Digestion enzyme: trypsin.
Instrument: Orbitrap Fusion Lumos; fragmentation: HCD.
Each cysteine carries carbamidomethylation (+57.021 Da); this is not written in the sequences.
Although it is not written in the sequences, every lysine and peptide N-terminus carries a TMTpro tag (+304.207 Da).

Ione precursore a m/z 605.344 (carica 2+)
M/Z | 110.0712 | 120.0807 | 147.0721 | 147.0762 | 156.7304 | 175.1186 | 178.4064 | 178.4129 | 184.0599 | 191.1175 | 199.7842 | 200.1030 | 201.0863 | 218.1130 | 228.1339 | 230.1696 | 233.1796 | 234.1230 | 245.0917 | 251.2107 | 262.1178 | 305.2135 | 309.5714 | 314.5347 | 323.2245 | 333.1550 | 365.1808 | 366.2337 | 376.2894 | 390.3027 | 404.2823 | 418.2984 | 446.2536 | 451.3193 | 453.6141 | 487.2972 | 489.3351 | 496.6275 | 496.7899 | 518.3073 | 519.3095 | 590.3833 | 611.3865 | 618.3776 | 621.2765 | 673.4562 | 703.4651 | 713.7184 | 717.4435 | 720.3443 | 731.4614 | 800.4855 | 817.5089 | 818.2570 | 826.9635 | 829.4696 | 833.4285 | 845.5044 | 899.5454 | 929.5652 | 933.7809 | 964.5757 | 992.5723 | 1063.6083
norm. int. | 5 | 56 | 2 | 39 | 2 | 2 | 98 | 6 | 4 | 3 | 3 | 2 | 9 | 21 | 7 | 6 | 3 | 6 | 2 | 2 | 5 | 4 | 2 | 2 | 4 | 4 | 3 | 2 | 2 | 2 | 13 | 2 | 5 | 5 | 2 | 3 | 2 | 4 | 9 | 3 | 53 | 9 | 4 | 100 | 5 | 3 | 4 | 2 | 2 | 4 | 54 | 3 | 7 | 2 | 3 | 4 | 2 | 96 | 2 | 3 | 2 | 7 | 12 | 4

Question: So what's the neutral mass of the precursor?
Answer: A neutral mass of 1208.673 Da follows from (m/z − 1.00728) × 2.

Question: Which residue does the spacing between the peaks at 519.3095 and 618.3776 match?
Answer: The two peaks differ by 99.0681; this matches valine (V), residue mass 99.0684.

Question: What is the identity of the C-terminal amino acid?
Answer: Q = glutamine.

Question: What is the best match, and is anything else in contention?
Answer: VDVINFAQ - 99%

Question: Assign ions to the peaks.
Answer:
120.0807,immonium F
147.0762,y1
200.1030,y2-H2O
201.0863,y2-NH3
218.1130,y2
228.1339,IN internal
234.1230,NF-CO internal
262.1178,NF internal
305.2135,intact tag
333.1550,NFA internal
365.1808,y3
376.2894,a1
404.2823,b1
519.3095,b2
590.3833,a3
618.3776,b3
703.4651,a4
731.4614,b4
817.5089,a5
845.5044,b5
964.5757,a6
992.5723,b6
1063.6083,b7